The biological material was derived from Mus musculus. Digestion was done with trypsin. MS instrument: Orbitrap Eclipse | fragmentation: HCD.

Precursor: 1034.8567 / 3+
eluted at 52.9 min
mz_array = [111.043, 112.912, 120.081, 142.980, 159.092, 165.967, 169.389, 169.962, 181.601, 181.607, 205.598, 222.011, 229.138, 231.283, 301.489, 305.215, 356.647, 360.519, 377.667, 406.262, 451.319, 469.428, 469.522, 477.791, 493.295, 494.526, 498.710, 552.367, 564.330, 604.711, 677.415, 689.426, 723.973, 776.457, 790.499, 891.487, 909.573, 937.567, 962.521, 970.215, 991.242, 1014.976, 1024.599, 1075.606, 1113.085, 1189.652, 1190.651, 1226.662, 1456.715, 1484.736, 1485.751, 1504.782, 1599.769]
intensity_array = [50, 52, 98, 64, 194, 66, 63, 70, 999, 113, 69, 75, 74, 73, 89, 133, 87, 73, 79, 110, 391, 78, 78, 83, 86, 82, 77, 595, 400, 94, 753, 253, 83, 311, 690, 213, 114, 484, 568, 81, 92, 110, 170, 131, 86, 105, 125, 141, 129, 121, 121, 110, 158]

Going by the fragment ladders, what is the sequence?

The precursor, m/z 1034.8567 with charge state 3+, has neutral mass 3101.548 Da.

Start at 19.018 (water plus a proton) and follow the y series from the C-terminus:
y1 451.319: +432.301 = K(+304.21)
y2 552.367: +101.048 = T
y3 689.426: +137.059 = H
y4 776.457: +87.031 = S
y5 891.487: +115.030 = D
y6 962.521: +71.034 = A
y7 1075.606: +113.085 = L/I
y8 1189.652: +114.046 = N
Delta mass, final y ion to intact peptide (MH+): 1912.90 = a gap that this step does not resolve

b series from the N-terminal end, starting value H+ (1.007):
b1 406.262: +405.255 = T with the terminal +304.21
b2 493.295: +87.033 = S
b3 564.330: +71.035 = A
b4 677.415: +113.085 = L/I
b5 790.499: +113.084 = L/I
b6 937.567: +147.068 = F
b7 1024.599: +87.032 = S
b9 1226.662: +202.063 = tentatively A + M, or D + S, order unknown
b11 1484.736: +258.074 = possibly E + E
b12 1599.769: +115.033 = D

From b 1599.769, y 1189.652 and the neutral mass: 314.14 = tentatively Q + W, order unknown

The steps fix [TMTpro]-TSALLFS[gap 202.063][gap 258.074]D[gap 314.14]NLADSHTK[TMTpro], where a mass stands for residues that they leave open. Any L could be I.

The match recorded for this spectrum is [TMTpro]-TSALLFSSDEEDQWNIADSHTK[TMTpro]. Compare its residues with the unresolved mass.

202.063 = SD (calculated 202.059)
258.074 = EE (calculated 258.085)
314.14 = QW (calculated 314.138)
Peptide mass: 3101.544 Da (calculated).

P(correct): 0.99
Assigned peaks:
120.08	immonium F
159.09	immonium W
305.22	cleaved tag
406.26	b1
451.32	y1
493.30	b2
552.37	y2
564.33	b3
677.42	b4
689.43	y3
776.46	y4
790.50	b5
891.49	y5
909.57	a6
937.57	b6
962.52	y6
1024.60	b7
1075.61	y7
1189.65	y8
1190.65	y8 isotope
1226.66	b9
1484.74	b11
1485.75	b11 isotope
1599.77	b12